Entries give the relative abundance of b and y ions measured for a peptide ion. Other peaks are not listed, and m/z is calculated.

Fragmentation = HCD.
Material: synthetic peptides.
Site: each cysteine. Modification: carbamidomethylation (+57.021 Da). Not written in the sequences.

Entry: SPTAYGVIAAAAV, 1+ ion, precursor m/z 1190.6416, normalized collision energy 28
676.33 1.000 (b7);
789.41 0.590 (b8);
931.49 0.490 (b10);
860.45 0.440 (b9);
1002.53 0.440 (b11);
577.26 0.280 (b6);
1073.56 0.200 (b12);
520.24 0.190 (b5);
357.18 0.150 (b4);
286.14 0.040 (b3);
515.32 0.030 (y6);
834.47 0.020 (y9);
185.09 0.010 (b2);
402.23 0.010 (y5);
671.41 0.010 (y8)

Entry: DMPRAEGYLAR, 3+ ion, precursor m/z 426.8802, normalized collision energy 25
516.78 1.000 (y9++);
247.07 0.030 (b2);
359.24 0.030 (y3);
246.16 0.020 (y2);
579.32 0.020 (y5);
175.12 0.010 (y1);
468.26 0.010 (y8++)

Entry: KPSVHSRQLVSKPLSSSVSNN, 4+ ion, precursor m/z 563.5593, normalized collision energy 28
133.06 1.000 (y1);
607.01 0.660 (b17+++);
640.03 0.620 (b18+++);
707.06 0.390 (b20+++);
669.04 0.310 (b19+++);
566.83 0.170 (b10++);
247.10 0.160 (y2);
674.40 0.160 (b12++);
578.00 0.130 (b16+++);
610.35 0.120 (b11++);
779.46 0.100 (b14++);
822.98 0.100 (b15++);
548.99 0.090 (b15+++);
519.98 0.080 (b14+++);
334.14 0.070 (y3);
517.30 0.070 (b9++);
226.15 0.060 (b2);
636.35 0.060 (b6);
910.01 0.060 (b17++);
412.26 0.020 (b4);
449.93 0.020 (b12+++);
396.73 0.010 (b7++)

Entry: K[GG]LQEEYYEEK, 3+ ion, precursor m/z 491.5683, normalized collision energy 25
731.32 1.000 (y5);
568.26 0.980 (y4);
742.37 0.510 (b5);
613.33 0.460 (b4);
356.23 0.410 (b2);
989.41 0.410 (y7);
484.29 0.350 (b3);
860.37 0.290 (y6);
405.20 0.260 (y3);
366.17 0.220 (y5++);
276.16 0.210 (y2);
905.44 0.140 (b6);
284.63 0.120 (y4++);
371.69 0.090 (b5++);
307.17 0.080 (b4++);
242.65 0.070 (b3++);
559.24 0.060 (y8++);
147.11 0.050 (y1);
453.22 0.030 (b6++);
1117.47 0.020 (y8)

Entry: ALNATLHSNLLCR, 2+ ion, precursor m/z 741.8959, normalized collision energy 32
899.45 1.000 (y7);
762.39 0.660 (y6);
1012.54 0.500 (y8);
1113.58 0.450 (y9);
649.84 0.440 (y11++);
299.17 0.430 (b3);
1298.66 0.200 (y11);
175.12 0.190 (y1);
1184.62 0.190 (y10);
557.30 0.180 (y9++);
185.13 0.100 (b2);
450.23 0.100 (y7++);
675.36 0.100 (y5);
471.26 0.090 (b5);
706.38 0.090 (y12++);
561.32 0.080 (y4);
448.23 0.070 (y3);
370.21 0.060 (b4);
592.81 0.060 (y10++)

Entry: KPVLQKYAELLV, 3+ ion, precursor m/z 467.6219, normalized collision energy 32
118.09 1.000 (y1);
585.85 0.400 (b10++);
566.37 0.360 (b5);
529.31 0.320 (b9++);
325.22 0.290 (b3);
438.31 0.250 (b4);
231.17 0.180 (y2);
1057.60 0.170 (b9);
694.46 0.150 (b6);
226.15 0.140 (b2);
928.56 0.110 (b8);
464.78 0.070 (b8++);
1170.69 0.070 (b10);
857.52 0.060 (b7);
642.39 0.050 (b11++);
429.27 0.030 (b7++)

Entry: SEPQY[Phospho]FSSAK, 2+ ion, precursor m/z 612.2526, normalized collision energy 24
504.22 1.000 (y8++);
1007.42 0.080 (y8);
217.08 0.040 (b2);
782.31 0.010 (y6)

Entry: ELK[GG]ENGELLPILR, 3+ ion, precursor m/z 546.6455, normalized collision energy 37
498.34 1.000 (y4);
611.42 0.180 (y5);
249.67 0.150 (y4++);
724.51 0.140 (y6);
175.12 0.110 (y1);
401.29 0.080 (y3);
288.20 0.060 (y2);
485.27 0.030 (b3);
785.38 0.030 (b6);
914.42 0.030 (b7);
910.57 0.020 (y8);
1027.51 0.020 (b8);
243.13 0.010 (b2);
614.31 0.010 (b4);
853.55 0.010 (y7);
1024.61 0.010 (y9)